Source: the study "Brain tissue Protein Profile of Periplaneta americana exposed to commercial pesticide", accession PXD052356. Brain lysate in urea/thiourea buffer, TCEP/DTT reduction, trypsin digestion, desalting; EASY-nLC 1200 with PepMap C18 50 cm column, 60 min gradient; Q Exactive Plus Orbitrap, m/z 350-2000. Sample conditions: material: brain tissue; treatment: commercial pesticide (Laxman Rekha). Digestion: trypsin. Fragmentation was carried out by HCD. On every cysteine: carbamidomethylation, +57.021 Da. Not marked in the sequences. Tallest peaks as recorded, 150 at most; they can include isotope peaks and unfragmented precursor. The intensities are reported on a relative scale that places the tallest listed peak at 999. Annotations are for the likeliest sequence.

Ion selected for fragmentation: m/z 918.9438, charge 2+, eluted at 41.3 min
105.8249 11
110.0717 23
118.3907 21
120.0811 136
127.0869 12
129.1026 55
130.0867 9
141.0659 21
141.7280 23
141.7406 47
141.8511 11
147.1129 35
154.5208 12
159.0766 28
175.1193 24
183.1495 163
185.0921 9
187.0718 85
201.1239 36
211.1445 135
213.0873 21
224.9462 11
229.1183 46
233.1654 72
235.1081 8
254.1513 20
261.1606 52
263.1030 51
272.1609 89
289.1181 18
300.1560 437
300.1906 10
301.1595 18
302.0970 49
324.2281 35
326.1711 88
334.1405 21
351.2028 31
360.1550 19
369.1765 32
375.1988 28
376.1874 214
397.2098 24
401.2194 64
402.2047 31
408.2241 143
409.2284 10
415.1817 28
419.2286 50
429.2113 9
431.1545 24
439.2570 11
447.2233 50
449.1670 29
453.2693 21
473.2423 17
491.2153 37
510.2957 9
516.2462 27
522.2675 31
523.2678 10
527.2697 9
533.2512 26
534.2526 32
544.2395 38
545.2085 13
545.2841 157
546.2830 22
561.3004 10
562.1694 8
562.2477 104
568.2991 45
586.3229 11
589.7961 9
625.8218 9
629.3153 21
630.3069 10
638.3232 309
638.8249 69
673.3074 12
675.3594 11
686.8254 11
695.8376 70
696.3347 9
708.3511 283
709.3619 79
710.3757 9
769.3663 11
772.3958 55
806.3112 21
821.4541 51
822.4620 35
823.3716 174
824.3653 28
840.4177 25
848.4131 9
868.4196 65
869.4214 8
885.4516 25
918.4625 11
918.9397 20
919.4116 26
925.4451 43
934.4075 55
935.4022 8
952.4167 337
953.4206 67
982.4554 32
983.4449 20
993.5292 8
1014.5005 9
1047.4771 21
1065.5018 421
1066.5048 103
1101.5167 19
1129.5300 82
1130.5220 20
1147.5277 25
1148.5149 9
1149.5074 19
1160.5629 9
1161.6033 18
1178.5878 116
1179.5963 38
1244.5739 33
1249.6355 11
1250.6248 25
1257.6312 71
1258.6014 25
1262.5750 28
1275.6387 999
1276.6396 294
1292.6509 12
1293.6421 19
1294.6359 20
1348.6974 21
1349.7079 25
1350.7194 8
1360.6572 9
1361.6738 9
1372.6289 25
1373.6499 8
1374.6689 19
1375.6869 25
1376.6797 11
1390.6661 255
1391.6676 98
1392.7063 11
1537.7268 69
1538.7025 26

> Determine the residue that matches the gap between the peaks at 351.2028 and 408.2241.
The spacing of 57.0213 matches glycine (G), whose residue mass is 57.0215.

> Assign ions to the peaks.
- immonium H, 110.0717
- immonium F, 120.0811
- y1-H2O, 129.1026
- y1-NH3, 130.0867
- y1, 147.1129
- a2, 159.0766
- int PI-CO, 183.1495
- int DP-CO, 185.0921
- b2, 187.0718
- int DL-CO, 201.1239
- int PI, 211.1445
- int DP, 213.0873
- int DL, 229.1183
- int LF-CO, 233.1654
- int FD-CO, 235.1081
- int LF, 261.1606
- int FD, 263.1030
- a3, 272.1609
- b3, 300.1560
- b3+i, 301.1595
- int PII, 324.2281
- int DPI, 326.1711
- y3, 351.2028
- int FDP, 360.1550
- int DLF, 376.1874
- y4, 408.2241
- y4+i, 409.2284
- a4, 419.2286
- b4-H2O, 429.2113
- int DPII, 439.2570
- b4, 447.2233
- int PIIE, 453.2693
- int LFDP, 473.2423
- int DLFD, 491.2153
- y9²⁺, 533.2512
- a5, 534.2526
- b5-H2O, 544.2395
- y5, 545.2841
- y5+i, 546.2830
- b5, 562.2477
- int PIIED, 568.2991
- y10²⁺, 589.7961
- y11-H2O²⁺, 629.3153
- y11²⁺, 638.3232
- y11²⁺+i, 638.8249
- y12-H2O²⁺, 686.8254
- y12²⁺, 695.8376
- y12²⁺+i, 696.3347
- y6, 708.3511
- y13²⁺, 769.3663
- b7, 772.3958
- y7, 823.3716
- precursor²⁺, 918.9397
- y8-H2O, 934.4075
- y8, 952.4167
- y8+i, 953.4206
- y9, 1065.5018
- y9+i, 1066.5048
- y10-H2O, 1160.5629
- y10, 1178.5878
- y10+i, 1179.5963
- y11-H2O, 1257.6312
- y11-NH3, 1258.6014
- y11, 1275.6387
- y11+i, 1276.6396
- y12-NH3, 1373.6499
- y12, 1390.6661
- y12+i, 1391.6676
- y13, 1537.7268

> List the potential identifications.
ADLFDPIIEDYHGGFK
Reliability: 99%
Other candidates: none

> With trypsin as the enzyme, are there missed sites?
There are none.

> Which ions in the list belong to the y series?
y1, y3, y4, y5, y6, y7, y8, y9, y10, y11, y12 and y13.

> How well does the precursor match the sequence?
The calculated m/z is 918.9438, so the error is 0.0 ppm.

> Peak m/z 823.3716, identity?
The ion observed at m/z 823.3716 is y7. It represents the last 7 residues (DYHGGFK), charge 1+.